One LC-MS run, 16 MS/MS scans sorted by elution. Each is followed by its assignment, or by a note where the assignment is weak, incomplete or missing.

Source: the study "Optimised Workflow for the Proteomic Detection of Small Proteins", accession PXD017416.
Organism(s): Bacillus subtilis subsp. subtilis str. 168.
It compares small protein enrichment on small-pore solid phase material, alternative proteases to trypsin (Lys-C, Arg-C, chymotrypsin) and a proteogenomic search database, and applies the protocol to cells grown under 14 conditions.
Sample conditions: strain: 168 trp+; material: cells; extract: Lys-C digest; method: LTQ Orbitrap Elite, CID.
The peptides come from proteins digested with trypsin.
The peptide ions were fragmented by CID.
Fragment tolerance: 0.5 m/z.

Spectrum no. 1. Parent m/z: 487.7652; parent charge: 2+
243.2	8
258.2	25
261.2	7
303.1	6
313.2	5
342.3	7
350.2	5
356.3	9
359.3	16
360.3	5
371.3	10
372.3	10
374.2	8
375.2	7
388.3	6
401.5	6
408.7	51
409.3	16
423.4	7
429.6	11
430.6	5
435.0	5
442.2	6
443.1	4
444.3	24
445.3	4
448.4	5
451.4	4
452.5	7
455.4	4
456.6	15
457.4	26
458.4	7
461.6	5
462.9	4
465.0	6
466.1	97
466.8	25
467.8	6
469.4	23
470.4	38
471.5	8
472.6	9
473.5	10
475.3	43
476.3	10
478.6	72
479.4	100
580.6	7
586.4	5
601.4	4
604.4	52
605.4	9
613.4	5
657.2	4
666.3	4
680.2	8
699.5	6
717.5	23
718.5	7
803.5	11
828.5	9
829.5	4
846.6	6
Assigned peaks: 258.2 b2, 356.3 y3-H2O, 359.3 y6++, 371.3 b3, 374.2 y3, 408.7 y7++, 457.4 y4-H2O, 475.3 y4, 476.3 y4 isotope, 478.6 precursor-H2O++, 586.4 y5-H2O, 601.4 b5, 604.4 y5, 605.4 y5 isotope, 699.5 y6-H2O, 717.5 y6, 718.5 y6 isotope, 828.5 b7, 829.5 b7 isotope
Assignment: [+43.0058]-DVLETARK (85%)
Theoretical neutral mass: 973.5193 Da; Matched intensity: 41%

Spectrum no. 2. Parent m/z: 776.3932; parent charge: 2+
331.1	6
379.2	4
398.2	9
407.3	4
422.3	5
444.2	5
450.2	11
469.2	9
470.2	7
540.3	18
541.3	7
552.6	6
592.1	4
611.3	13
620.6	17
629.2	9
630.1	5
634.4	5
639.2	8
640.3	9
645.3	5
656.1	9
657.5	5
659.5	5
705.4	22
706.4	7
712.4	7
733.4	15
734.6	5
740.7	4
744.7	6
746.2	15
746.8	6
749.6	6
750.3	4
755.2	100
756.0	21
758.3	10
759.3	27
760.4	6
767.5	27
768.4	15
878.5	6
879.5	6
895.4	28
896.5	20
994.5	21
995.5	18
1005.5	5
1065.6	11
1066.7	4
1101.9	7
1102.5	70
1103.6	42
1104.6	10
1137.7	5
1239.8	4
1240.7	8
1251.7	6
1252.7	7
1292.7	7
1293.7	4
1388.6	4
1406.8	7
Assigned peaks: 422.3 a4, 450.2 b4, 611.3 y11-H2O++, 620.6 y11++, 634.4 y6, 656.1 y12++, 705.4 y13++, 767.5 precursor-H2O++, 1102.5 y10, 1103.6 y10 isotope, 1388.6 b13-NH3
Assignment: [+43.0058]-VVAHPNEQSGTELK (85%)
Theoretical neutral mass: 1550.7689 Da; Matched intensity: 29%

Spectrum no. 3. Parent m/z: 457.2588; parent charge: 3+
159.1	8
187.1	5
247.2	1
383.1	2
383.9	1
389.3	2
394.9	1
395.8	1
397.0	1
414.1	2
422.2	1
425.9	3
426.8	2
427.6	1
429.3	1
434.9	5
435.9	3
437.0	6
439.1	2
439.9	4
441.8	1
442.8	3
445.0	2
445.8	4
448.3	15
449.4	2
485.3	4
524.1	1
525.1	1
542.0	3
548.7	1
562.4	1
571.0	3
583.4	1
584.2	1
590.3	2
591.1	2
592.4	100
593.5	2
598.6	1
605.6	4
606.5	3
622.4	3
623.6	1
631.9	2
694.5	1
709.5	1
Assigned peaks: none
Assignment: no reliable match

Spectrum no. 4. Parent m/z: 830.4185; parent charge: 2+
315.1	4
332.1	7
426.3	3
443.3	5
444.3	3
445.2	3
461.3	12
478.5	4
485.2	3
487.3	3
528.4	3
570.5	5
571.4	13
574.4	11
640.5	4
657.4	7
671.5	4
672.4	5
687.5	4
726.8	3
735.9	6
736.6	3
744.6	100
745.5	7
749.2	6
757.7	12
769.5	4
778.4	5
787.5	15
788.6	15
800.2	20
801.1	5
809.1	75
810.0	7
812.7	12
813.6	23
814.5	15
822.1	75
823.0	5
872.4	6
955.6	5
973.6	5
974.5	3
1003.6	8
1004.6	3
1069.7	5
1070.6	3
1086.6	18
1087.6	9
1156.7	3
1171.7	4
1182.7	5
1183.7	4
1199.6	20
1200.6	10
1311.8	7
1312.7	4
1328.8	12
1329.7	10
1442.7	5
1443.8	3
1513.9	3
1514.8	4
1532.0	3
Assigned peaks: 332.1 y3, 443.3 y4-H2O, 461.3 y4, 528.4 b4, 574.4 y5, 640.5 b5-NH3, 657.4 b5, 687.5 y6, 744.6 y13++, 757.7 b13++, 872.4 b7, 955.6 b8-H2O, 973.6 b8, 974.5 b8 isotope, 1003.6 y9, 1004.6 y9 isotope, 1069.7 b9-NH3, 1070.6 b9-NH3 isotope, 1086.6 b9, 1087.6 b9 isotope, 1171.7 a10, 1182.7 b10-NH3, 1183.7 b10-NH3 isotope, 1199.6 b10, 1200.6 b10 isotope, 1311.8 b11-NH3, 1312.7 b11-NH3 isotope, 1328.8 b11, 1329.7 b11 isotope, 1442.7 b12, 1443.8 b12 isotope, 1513.9 b13
Assignment: [+43.0058]-EARQESQTLIENAK (80%)

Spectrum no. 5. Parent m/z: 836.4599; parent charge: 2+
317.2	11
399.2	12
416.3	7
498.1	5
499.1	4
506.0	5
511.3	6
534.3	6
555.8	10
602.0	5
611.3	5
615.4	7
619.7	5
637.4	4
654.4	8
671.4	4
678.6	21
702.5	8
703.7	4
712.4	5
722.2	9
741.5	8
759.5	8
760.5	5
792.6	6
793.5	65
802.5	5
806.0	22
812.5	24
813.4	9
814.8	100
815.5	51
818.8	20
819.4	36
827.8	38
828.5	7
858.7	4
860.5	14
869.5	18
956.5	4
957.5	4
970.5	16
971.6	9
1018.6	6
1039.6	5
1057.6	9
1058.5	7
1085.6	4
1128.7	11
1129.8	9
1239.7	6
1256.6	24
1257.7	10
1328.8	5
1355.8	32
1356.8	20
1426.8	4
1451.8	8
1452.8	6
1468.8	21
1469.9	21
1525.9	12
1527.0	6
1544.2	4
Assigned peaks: 317.2 y3, 399.2 b4, 416.3 y4, 498.1 b5, 615.4 y6, 637.4 b6-NH3, 654.4 b6, 678.6 b14++, 702.5 y7, 703.7 y7 isotope, 741.5 b7, 812.5 b8, 813.4 b8 isotope, 827.8 precursor-H2O++, 860.5 y9, 869.5 b9, 970.5 b10, 971.6 b10 isotope, 1018.6 y11, 1039.6 b11-H2O, 1057.6 b11, 1058.5 b11 isotope, 1128.7 b12, 1129.8 b12 isotope, 1239.7 b13-NH3, 1256.6 b13, 1257.7 b13 isotope, 1355.8 b14, 1356.8 b14 isotope, 1451.8 b15-NH3, 1452.8 b15-NH3 isotope, 1468.8 b15, 1469.9 b15 isotope, 1525.9 b16, 1527.0 b16 isotope
Assignment: [+43.0058]-GGQLVRSAGTSAQVLGK (75%)

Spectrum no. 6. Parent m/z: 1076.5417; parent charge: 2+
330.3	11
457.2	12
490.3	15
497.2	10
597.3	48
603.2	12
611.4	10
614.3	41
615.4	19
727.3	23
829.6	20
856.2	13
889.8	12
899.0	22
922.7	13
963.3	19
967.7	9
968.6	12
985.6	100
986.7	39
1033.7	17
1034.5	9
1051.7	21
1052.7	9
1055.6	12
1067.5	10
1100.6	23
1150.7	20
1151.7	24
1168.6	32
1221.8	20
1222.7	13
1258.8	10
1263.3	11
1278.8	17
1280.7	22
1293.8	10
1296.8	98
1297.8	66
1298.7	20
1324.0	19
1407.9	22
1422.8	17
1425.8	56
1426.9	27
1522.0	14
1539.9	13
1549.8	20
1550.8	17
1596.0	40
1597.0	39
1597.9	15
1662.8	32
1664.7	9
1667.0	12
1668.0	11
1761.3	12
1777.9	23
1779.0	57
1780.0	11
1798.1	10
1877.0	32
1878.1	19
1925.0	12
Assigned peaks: 490.3 y4, 614.3 b6, 615.4 b6 isotope, 727.3 b7, 829.6 y7, 963.3 y17++, 968.6 y8-NH3, 985.6 y8, 986.7 y8 isotope, 1067.5 precursor-H2O++, 1100.6 y9, 1278.8 y11-H2O, 1296.8 y11, 1297.8 y11 isotope, 1425.8 y12, 1426.9 y12 isotope, 1549.8 b14, 1550.8 b14 isotope, 1596.0 y14, 1597.0 y14 isotope, 1662.8 b15, 1667.0 y15, 1668.0 y15 isotope, 1777.9 b16, 1779.0 y16-NH3, 1780.0 y16-NH3 isotope, 1877.0 b17, 1878.1 b17 isotope, 1925.0 y17
Assignment: [+57.0215]-AVEEAGIEPVDRPEIDVEK (65%)

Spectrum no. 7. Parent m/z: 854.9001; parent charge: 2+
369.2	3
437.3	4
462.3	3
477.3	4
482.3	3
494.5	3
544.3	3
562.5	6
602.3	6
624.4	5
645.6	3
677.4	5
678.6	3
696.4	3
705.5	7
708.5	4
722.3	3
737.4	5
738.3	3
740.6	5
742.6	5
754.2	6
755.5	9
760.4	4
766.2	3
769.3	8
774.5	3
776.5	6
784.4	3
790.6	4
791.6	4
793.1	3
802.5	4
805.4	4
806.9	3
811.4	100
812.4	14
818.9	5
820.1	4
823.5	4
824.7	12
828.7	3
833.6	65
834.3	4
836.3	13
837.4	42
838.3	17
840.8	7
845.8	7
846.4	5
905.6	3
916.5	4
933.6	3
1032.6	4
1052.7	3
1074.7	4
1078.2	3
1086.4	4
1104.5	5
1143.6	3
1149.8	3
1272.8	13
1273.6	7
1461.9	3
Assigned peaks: 437.3 b5, 462.3 y4, 677.4 y6, 776.5 y7, 905.6 y8, 933.6 b9, 1032.6 b10, 1272.8 y11, 1273.6 y11 isotope
Assignment: [+43.0058]-GAGAHGYFEVTNDVTK (40%)

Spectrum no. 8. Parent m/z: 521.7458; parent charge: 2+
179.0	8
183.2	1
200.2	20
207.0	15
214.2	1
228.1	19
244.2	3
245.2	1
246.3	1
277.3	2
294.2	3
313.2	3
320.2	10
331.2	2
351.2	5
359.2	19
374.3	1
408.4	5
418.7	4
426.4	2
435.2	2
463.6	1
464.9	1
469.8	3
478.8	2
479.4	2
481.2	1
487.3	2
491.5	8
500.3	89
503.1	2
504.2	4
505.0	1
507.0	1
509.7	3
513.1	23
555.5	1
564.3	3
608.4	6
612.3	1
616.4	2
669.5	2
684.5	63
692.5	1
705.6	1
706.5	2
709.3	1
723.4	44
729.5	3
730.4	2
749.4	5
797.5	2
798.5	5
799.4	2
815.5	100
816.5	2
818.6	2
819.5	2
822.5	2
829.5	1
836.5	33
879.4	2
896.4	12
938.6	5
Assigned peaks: 179.0 a1, 207.0 b1, 294.2 y2, 320.2 b2, 351.2 y3, 418.7 y7++, 479.4 y4, 513.1 precursor-H2O++, 564.3 b4, 608.4 y5, 706.5 y6-NH3, 723.4 y6, 749.4 b6, 818.6 y7-H2O, 836.5 y7, 896.4 b7
Assignment: [+43.0058]-YLDEQGFK (85%)
Theoretical neutral mass: 1041.4767 Da; Matched intensity: 30%

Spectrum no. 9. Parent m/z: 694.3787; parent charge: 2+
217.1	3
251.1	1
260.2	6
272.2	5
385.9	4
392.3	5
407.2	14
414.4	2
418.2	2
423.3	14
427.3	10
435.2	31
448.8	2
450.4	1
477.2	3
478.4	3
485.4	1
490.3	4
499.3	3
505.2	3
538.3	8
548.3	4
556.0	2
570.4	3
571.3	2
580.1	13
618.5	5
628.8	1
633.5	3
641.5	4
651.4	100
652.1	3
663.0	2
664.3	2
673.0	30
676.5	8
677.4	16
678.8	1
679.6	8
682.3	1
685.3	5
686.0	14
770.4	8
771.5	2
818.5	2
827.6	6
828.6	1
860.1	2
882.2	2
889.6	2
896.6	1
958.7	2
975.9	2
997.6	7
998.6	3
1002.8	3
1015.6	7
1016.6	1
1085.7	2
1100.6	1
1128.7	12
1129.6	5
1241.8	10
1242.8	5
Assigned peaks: 260.2 y2, 499.3 b4, 570.4 b5, 580.1 y11++, 618.5 y6, 641.5 b6, 770.4 b7, 771.5 b7 isotope, 818.5 y8, 827.6 b8, 828.6 b8 isotope, 889.6 y9, 997.6 b10-H2O, 1002.8 y10, 1015.6 b10, 1016.6 b10 isotope, 1128.7 b11, 1129.6 b11 isotope, 1241.8 b12, 1242.8 b12 isotope
Assignment: [+43.0058]-ADRIAAEGSTLIK (80%)

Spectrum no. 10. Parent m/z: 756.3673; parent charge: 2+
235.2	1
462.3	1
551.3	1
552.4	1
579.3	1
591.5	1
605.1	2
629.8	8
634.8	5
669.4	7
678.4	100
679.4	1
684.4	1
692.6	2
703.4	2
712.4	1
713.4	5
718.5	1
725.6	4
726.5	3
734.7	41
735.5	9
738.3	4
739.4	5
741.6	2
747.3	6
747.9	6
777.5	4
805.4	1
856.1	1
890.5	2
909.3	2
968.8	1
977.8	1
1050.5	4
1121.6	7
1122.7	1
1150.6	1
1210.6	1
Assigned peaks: 629.8 y10++, 669.4 y11-H2O++, 678.4 y11++, 777.5 y6, 1050.5 y8, 1121.6 y9, 1122.7 y9 isotope
Assignment: [+43.0058]-IPHAC[+57.0215]LPEQFEK (85%)
Theoretical neutral mass: 1510.7238 Da; Matched intensity: 53%

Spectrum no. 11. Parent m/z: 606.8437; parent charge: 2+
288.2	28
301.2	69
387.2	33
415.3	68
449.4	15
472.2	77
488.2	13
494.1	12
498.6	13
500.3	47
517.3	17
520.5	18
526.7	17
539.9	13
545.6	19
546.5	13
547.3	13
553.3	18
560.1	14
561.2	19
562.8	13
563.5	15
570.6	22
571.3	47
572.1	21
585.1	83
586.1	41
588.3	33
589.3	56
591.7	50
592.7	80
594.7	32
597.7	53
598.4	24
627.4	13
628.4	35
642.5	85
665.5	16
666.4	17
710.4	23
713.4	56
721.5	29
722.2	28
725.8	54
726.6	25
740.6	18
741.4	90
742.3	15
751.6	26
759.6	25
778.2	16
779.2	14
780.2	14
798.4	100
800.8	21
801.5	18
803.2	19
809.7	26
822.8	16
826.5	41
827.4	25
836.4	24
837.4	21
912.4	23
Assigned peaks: 288.2 b2, 301.2 y3, 387.2 b3, 415.3 y4, 472.2 y5, 500.3 b4, 553.3 b5-H2O, 571.3 b5, 597.7 precursor-H2O++, 628.4 b6, 642.5 y7, 713.4 y8, 741.4 b7, 742.3 b7 isotope, 798.4 b8, 826.5 y9, 827.4 y9 isotope, 912.4 b9
Assignment: [+43.0058]-MLVIAGLGNPGK (85%)
Theoretical neutral mass: 1211.6696 Da; Matched intensity: 45%

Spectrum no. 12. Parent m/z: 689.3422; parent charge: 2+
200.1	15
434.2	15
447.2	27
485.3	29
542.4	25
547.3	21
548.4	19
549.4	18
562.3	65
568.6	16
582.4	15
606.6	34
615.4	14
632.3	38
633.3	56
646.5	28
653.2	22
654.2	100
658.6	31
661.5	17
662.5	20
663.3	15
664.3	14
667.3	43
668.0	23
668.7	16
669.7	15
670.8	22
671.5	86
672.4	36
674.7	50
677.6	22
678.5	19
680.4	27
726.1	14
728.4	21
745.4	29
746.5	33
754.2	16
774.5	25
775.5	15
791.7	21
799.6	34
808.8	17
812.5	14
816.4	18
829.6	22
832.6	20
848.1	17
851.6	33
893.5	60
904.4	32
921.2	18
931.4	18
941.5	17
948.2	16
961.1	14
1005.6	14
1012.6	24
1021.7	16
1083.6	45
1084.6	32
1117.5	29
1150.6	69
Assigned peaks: 200.1 a2, 447.2 y3, 485.3 b4, 562.3 y4, 615.4 b5-NH3 or y5-H2O, 632.3 b5, 633.3 y5, 680.4 precursor-H2O++, 728.4 b6-NH3 or y6-H2O, 745.4 b6, 746.5 y6, 816.4 b7, 893.5 y7, 931.4 b8, 1021.7 y8, 1117.5 b9, 1150.6 y9
Assignment: [+57.0215]-GIEQFLADWNK (70%)

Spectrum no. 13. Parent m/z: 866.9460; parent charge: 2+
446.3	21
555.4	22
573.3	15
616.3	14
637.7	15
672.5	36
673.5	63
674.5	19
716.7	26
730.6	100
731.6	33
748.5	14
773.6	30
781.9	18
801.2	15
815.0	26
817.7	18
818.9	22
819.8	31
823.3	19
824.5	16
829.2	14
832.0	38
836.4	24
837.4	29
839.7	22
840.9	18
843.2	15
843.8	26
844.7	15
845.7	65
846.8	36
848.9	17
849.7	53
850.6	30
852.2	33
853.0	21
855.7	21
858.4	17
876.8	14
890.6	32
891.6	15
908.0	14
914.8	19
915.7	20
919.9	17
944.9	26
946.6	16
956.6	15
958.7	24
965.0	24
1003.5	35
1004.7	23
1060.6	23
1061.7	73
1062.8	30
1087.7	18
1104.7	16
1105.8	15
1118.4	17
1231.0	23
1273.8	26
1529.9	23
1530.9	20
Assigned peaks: 446.3 y4, 555.4 b5-H2O, 573.3 b5, 672.5 b6, 673.5 y7, 674.5 y7 isotope, 730.6 y8, 731.6 y8 isotope, 819.8 b7, 843.8 y9, 844.7 y9 isotope, 858.4 precursor-H2O++, 890.6 b8, 891.6 b8 isotope, 914.8 y10, 1003.5 b9, 1004.7 b9 isotope, 1060.6 b10, 1061.7 y11, 1062.8 y11 isotope, 1529.9 b15, 1530.9 b15 isotope
Assignment: [+43.0058]-NDQTAVFALGGLGEIGK (90%)
Theoretical neutral mass: 1731.8792 Da; Matched intensity: 42%

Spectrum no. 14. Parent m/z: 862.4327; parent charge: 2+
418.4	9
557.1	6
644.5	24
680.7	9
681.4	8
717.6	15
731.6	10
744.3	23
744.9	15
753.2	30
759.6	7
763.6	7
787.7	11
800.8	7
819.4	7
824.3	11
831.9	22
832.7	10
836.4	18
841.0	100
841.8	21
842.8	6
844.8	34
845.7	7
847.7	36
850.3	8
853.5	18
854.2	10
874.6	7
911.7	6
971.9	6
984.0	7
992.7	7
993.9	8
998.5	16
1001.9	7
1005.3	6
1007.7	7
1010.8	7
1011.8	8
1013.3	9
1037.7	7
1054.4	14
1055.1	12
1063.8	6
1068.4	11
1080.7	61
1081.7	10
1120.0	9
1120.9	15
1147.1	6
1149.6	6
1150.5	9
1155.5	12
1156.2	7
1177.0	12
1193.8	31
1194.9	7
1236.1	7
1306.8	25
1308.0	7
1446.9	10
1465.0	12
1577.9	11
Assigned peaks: none
Assignment: unidentified

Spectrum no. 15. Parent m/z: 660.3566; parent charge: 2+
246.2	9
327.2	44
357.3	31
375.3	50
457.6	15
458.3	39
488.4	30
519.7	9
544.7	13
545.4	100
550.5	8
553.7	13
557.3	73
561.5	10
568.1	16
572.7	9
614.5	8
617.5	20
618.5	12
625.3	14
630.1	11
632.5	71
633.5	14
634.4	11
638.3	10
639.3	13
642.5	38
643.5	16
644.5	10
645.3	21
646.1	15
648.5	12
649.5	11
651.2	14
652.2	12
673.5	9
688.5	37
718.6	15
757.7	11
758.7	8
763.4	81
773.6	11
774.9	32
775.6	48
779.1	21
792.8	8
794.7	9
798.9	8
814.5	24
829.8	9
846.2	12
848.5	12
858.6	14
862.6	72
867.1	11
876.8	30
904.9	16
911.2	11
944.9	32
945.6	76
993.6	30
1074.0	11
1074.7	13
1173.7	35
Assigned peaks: 246.2 y2, 327.2 b3, 357.3 y3-H2O, 375.3 y3, 458.3 b4, 488.4 y4, 545.4 y5, 557.3 b5, 614.5 y6-H2O, 632.5 y6, 633.5 y6 isotope, 688.5 b6, 763.4 y7, 775.6 b7, 814.5 b8-H2O, 862.6 y8, 945.6 b9, 993.6 y9, 1074.7 b10, 1173.7 b11
Assignment: [+43.0058]-GLLMVMSGIEVK (90%)
Theoretical neutral mass: 1318.6989 Da; Matched intensity: 59%

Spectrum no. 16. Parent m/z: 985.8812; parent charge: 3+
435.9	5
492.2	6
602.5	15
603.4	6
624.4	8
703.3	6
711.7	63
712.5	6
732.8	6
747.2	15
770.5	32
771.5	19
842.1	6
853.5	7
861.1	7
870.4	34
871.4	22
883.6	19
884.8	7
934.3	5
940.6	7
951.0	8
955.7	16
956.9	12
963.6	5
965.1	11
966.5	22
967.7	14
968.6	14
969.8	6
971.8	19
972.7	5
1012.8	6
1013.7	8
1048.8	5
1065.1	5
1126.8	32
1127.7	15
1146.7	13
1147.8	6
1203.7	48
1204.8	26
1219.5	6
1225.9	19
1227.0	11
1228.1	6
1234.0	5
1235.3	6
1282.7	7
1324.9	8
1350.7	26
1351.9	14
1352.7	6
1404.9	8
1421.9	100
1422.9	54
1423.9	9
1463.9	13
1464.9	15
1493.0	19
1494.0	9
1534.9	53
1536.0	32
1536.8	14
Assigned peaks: 435.9 b7++, 602.5 b10++, 711.7 y13++, 747.2 y14++, 770.5 y7, 853.5 b7-NH3, 870.4 b7, 871.4 b7 isotope, 883.6 y8, 884.8 y8 isotope, 955.7 a8, 963.6 b17-H2O++, 966.5 b8-NH3, 967.7 b8-NH3 isotope, 1126.8 y10, 1127.7 y10 isotope, 1146.7 b9, 1147.8 b9 isotope, 1203.7 b10, 1204.8 b10 isotope, 1225.9 y11, 1227.0 y11 isotope, 1282.7 b23-H2O++, 1324.9 y12, 1350.7 b11, 1351.9 b11 isotope, 1404.9 y13-NH3, 1421.9 y13, 1422.9 y13 isotope, 1463.9 b12, 1493.0 y14, 1494.0 y14 isotope, 1534.9 b13, 1536.0 b13 isotope
Assignment: [+43.0058]-EEAERLVIYGFLAPVVNELPIEGVKK (80%)